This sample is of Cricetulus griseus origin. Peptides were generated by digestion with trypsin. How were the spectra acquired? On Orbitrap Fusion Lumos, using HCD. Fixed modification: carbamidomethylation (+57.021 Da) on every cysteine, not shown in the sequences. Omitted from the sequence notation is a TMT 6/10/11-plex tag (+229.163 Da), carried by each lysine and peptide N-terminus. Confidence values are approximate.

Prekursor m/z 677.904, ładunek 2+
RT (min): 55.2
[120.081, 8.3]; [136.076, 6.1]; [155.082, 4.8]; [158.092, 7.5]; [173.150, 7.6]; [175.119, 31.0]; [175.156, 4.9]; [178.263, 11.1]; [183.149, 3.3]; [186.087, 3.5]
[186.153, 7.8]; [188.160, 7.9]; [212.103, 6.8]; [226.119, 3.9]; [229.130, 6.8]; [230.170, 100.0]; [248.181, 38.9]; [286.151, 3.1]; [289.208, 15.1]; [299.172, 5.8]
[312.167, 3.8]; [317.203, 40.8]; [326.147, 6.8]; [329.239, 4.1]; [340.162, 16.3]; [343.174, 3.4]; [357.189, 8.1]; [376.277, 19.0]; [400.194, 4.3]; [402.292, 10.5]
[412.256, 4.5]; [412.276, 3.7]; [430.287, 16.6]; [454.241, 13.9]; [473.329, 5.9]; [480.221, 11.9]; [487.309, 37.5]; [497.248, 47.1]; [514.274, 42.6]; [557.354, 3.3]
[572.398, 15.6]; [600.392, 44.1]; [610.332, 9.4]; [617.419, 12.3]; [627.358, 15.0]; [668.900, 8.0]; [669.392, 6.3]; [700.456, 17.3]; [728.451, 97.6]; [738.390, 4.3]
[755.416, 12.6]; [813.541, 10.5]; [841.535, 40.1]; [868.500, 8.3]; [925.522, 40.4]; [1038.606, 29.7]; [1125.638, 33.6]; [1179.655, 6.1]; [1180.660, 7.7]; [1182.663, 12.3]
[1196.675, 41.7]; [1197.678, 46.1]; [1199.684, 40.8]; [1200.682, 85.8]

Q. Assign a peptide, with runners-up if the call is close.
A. SLGLQLPGGQR - high

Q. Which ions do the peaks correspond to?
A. cleaved tag 230.170; b5 728.451; y5-NH3 497.248; b4 600.392; y5 514.274; b1 317.203; y9 925.522; b6 841.535; b3 487.309; y1 175.119; y10 1038.606; a5 700.456; b2 430.287; int. PGGQ 340.162; a4 572.398; a1 289.208; y6 627.358; y7 755.416; a6 813.541; a2 402.292; y6-NH3 610.332; y8 868.500; parent-H2O^2 668.900; y1-NH3 158.092; int. PGG 212.103; parent-NH3^2 669.392; int. GLQ 299.172; int. PG 155.082; int. LGLQ 412.256; y7-NH3 738.390; y4-NH3 400.194; b2-H2O 412.276; int. GQ 186.087; y3-NH3 343.174; y2-NH3 286.151

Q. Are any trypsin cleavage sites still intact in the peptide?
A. No.

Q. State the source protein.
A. Phosphoribosylformylglycinamidine synthase (Pfas, A0A8C2QDY9), residues 407 to 417; the same sequence is also encoded elsewhere (other genes: 1).